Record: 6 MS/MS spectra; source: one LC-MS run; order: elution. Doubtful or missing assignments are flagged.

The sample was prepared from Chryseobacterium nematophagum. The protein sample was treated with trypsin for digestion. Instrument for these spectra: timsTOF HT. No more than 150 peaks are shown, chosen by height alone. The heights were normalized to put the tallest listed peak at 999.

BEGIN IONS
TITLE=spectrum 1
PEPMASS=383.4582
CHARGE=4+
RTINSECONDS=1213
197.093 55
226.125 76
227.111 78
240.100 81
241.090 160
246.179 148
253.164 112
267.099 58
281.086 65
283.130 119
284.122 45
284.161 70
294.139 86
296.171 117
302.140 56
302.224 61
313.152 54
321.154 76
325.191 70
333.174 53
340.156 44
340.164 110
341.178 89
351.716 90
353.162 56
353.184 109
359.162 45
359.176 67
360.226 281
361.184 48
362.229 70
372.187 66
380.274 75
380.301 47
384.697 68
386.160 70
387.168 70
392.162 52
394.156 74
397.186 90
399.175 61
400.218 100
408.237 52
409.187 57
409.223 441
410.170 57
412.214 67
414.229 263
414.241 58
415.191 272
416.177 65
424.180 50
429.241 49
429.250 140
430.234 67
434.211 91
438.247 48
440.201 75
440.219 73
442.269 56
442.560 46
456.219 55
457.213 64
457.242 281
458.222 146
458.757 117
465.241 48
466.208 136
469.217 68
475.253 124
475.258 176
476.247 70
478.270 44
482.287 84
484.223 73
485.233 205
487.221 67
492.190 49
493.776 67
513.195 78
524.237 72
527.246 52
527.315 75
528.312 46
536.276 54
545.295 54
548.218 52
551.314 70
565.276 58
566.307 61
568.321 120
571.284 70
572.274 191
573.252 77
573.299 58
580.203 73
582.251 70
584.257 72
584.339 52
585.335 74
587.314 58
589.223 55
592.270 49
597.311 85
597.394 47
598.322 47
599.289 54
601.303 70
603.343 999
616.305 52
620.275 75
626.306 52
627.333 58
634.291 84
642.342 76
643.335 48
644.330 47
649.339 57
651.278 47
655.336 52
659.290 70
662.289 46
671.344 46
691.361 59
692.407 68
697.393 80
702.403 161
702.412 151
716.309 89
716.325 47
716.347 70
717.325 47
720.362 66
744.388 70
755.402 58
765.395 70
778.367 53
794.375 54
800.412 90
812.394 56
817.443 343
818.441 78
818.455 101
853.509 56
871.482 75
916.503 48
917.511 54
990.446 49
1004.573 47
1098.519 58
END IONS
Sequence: LKGN[+0.9840]GGSVDVKDNVK
How sure: fairly confident, 95%
Also possible: nothing close
Peak labels: y2 (246.179), y3 (360.226), y4 (475.253), y5 (603.343), y6 (702.412), y6++ (351.716), y7 (817.443), y7++ (409.223), y8 (916.503), y8++ (458.757), b4 (414.229), y4-H2O (457.242), y4-NH3 (458.222), y5-H2O (585.335), y7-NH3 (800.412), y7-H2O++ (400.218), b7-H2O (597.311), b10-NH3++ (456.219), y7 isotope (818.441), y8 isotope (917.511)

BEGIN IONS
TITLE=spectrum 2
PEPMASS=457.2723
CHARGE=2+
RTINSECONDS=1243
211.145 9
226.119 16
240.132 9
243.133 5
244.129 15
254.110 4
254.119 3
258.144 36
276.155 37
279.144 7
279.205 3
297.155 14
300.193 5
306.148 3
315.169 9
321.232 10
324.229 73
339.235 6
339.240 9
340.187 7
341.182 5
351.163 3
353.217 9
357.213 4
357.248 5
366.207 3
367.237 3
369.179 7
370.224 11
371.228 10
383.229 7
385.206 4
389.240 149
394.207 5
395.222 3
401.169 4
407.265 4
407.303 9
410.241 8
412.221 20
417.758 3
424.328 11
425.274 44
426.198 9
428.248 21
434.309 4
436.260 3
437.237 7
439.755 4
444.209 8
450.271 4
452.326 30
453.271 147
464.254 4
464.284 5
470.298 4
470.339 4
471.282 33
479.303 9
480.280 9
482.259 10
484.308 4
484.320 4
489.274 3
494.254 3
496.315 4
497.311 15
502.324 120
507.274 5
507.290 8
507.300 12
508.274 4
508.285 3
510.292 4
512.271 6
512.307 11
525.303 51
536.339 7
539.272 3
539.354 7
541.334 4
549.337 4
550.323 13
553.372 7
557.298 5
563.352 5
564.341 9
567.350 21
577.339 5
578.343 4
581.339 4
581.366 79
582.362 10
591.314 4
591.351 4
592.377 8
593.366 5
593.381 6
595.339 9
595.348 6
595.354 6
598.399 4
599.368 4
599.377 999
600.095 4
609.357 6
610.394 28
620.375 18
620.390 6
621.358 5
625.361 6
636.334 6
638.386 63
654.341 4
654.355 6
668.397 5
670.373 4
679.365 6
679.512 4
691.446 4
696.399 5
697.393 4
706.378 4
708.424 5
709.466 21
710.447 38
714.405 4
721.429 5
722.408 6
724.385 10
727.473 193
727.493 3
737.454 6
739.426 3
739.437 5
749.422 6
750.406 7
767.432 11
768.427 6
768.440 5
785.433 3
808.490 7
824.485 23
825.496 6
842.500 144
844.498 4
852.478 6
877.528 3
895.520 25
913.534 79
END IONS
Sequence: GEKPLLEK
How sure: confident, 99%
Also possible: nothing close
Peak labels: y2 (276.155), y3 (389.240), y4 (502.324), y5 (599.377), y5++ (300.193), y6 (727.473), b3 (315.169), b4 (412.221), b5 (525.303), b6 (638.386), b7 (767.432), y2-H2O (258.144), y3-H2O (371.228), y5-H2O (581.366), y6-H2O (709.466), y6-NH3 (710.447), b3-H2O (297.155), b4-H2O (394.207), b5-H2O (507.290), b6-H2O (620.375), b6-NH3 (621.358), b7-H2O (749.422), b7-NH3 (750.406), a5 (497.311), a6 (610.394), a7 (739.437), precursor (913.534), int PL (211.145), int LE (243.133), int PLL (324.229), int KPL (339.240), int KPLL (452.326), int PLLE (453.271), b7 isotope (768.440)

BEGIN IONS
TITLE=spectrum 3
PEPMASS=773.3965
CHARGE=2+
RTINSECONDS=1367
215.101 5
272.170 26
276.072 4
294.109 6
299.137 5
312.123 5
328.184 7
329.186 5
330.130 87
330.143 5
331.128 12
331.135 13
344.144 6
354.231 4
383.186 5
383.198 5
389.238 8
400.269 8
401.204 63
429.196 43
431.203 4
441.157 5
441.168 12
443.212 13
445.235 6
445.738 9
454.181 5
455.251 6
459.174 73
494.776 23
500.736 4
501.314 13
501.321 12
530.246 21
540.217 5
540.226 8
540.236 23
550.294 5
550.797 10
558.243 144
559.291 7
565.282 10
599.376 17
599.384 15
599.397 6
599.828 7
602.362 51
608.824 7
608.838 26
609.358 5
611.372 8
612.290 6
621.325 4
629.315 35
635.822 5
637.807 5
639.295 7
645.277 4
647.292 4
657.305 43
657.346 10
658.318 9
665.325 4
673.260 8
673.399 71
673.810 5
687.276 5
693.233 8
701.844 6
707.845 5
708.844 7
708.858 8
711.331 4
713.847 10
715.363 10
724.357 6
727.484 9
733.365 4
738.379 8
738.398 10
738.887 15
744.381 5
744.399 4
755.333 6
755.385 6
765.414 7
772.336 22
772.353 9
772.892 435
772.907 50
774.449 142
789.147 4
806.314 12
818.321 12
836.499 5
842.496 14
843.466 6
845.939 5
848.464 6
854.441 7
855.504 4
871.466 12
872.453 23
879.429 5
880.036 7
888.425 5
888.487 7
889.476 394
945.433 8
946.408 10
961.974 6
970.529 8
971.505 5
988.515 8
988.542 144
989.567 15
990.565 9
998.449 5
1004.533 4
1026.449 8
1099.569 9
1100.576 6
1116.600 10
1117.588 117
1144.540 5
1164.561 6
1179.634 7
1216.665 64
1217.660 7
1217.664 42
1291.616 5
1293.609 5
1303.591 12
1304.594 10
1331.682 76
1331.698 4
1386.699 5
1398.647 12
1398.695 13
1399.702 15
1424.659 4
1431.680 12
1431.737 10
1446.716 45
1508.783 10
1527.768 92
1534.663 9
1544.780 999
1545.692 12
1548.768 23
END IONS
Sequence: N[+0.9840]VQ[+0.9840]VDSDLNLGTIR
How sure: tentative, 40%
Also possible: nothing close
Peak labels: y6 (673.399), y9 (988.542), y9++ (494.776), y12 (1331.682), b2 (215.101), b3 (344.144), b4 (443.212), b5 (558.243), b6 (645.277), y9-H2O (970.529), b5-H2O (540.236), a5 (530.246)

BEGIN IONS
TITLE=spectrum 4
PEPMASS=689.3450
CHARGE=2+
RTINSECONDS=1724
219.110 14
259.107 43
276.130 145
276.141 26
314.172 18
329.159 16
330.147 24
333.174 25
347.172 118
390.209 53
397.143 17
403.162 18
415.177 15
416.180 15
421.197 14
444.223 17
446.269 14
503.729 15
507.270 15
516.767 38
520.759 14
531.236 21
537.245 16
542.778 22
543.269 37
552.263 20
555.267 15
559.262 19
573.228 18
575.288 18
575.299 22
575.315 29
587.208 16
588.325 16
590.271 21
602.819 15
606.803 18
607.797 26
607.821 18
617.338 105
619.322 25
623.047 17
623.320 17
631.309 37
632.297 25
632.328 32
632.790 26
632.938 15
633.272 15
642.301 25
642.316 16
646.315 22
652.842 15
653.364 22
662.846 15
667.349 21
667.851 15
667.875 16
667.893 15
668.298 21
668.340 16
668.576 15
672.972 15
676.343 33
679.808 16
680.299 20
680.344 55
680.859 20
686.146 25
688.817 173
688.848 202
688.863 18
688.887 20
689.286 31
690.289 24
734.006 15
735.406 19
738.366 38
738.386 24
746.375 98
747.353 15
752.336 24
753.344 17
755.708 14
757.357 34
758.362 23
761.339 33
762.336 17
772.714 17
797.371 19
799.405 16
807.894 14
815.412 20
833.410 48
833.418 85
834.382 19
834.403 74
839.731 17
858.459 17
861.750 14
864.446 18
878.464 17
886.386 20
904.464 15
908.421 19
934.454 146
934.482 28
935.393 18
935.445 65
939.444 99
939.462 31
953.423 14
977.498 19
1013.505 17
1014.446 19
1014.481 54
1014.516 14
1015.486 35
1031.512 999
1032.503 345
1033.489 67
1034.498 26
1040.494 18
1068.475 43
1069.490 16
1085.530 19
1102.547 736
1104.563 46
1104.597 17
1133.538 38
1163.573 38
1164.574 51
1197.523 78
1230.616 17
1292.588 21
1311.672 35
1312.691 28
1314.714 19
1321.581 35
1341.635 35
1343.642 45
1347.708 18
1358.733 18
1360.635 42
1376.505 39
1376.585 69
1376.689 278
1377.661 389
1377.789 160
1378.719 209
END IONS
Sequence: FQAPTSENIQSR
How sure: confident, 99%
Also possible: nothing close
Peak labels: y3 (390.209), y5 (617.338), y6 (746.375), y7 (833.410), y8 (934.454), y9 (1031.512), y10 (1102.547), y11 (1230.616), b2 (276.130), b3 (347.172), b4 (444.223), b6 (632.297), b7 (761.339), y7-H2O (815.412), y9-H2O (1013.505), y9-NH3 (1014.481), y10-NH3 (1085.530), y10-H2O++ (542.778), y10-NH3++ (543.269), y11-H2O++ (606.803), b2-NH3 (259.107), b3-H2O (329.159), b3-NH3 (330.147), precursor-H2O++ (680.344), b7 isotope (762.336), y9-H2O isotope (1014.516), y9-NH3 isotope (1015.486)

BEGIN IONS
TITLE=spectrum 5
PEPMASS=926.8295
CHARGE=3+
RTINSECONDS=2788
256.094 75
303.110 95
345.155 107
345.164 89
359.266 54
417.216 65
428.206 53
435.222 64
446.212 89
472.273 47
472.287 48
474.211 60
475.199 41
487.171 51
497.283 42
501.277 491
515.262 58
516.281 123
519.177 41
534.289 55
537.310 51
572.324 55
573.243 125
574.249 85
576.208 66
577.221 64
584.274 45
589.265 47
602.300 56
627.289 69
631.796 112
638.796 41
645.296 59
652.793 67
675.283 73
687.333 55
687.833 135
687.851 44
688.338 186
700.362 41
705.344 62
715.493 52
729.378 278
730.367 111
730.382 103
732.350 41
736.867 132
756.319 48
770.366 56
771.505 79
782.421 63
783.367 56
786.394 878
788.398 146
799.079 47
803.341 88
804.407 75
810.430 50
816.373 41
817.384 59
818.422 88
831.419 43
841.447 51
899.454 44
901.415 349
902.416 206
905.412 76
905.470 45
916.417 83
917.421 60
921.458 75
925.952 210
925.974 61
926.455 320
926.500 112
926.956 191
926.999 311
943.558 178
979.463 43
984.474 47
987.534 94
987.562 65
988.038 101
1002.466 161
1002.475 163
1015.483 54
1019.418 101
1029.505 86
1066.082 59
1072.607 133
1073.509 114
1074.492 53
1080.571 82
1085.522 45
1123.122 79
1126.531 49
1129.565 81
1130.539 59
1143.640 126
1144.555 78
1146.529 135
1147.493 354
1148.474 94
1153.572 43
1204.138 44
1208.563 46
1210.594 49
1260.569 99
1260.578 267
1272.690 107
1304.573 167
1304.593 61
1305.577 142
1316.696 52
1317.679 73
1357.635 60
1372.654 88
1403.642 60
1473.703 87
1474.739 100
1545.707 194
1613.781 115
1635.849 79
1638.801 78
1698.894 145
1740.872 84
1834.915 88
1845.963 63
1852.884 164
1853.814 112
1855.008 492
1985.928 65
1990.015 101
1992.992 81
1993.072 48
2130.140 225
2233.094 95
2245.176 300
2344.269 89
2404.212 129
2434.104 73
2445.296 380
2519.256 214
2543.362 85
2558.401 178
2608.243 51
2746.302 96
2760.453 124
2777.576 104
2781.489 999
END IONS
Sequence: GYLTVDGVKFPSEIEAEGN[+0.9840]GQKVVIK
How sure: fairly confident, 95%
Also possible: nothing close
Peak labels: y3 (359.266), y7 (771.505), y9 (943.558), y9++ (472.287), y10 (1072.607), y11 (1143.640), y11++ (572.324), y12 (1272.690), y16 (1698.894), y17 (1845.963), y18++ (987.534), y20 (2130.140), y21 (2245.176), y22 (2344.269), y23 (2445.296), y24 (2558.401), b4 (435.222), b5 (534.289), b10 (1080.571), b15 (1635.849), b15++ (818.422), b23++ (1210.594), b24 (2519.256), b25++ (1316.696), y16-NH3++ (841.447), b4-H2O (417.216), b5-H2O (516.281), b7-H2O (688.338), y18++ isotope (988.038)

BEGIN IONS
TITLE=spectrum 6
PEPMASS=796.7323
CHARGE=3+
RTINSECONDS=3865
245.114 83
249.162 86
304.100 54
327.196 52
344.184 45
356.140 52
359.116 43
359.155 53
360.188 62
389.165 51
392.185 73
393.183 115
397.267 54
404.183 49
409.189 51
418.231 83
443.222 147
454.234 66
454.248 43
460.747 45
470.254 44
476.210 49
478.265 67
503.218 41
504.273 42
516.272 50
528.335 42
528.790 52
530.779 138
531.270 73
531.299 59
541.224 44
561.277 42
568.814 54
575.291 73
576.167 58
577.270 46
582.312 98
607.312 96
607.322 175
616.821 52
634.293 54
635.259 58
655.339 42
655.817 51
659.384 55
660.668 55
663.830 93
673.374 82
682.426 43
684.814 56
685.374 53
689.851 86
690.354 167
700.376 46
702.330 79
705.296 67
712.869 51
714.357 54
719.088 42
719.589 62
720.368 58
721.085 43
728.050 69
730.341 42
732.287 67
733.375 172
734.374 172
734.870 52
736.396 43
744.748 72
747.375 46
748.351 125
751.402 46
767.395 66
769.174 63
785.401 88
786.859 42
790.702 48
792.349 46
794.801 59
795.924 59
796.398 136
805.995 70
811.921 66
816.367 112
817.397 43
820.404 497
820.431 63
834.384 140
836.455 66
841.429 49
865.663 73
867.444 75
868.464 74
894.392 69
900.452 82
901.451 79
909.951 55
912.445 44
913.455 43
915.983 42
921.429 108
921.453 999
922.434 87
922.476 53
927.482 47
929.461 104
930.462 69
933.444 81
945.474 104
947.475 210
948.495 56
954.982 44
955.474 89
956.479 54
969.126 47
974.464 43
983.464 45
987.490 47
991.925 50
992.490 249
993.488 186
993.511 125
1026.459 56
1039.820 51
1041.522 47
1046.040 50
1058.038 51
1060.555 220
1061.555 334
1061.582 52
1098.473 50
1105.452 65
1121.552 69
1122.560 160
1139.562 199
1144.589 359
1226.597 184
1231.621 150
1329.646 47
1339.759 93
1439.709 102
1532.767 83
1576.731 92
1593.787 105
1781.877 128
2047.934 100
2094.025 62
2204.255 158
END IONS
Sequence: IYDAN[+0.9840]GLSLLTSFATSTDVAEAK
How sure: fairly confident, 90%
Also possible: nothing close
Peak labels: y4 (418.231), y7 (733.375), y8 (820.404), y9 (921.453), y10 (992.490), y11 (1139.562), y12 (1226.597), b3 (392.185), b6 (635.259), b7 (748.351), b10 (1061.555), y11-H2O (1121.552), y11-H2O++ (561.277), y13-NH3++ (655.817), y16-H2O++ (811.921), y17-H2O++ (868.464), y19-NH3++ (954.982), y21-H2O (2094.025), b7-H2O (730.341), b11-H2O (1144.589), b12-H2O (1231.621), a2 (249.162), y10 isotope (993.488)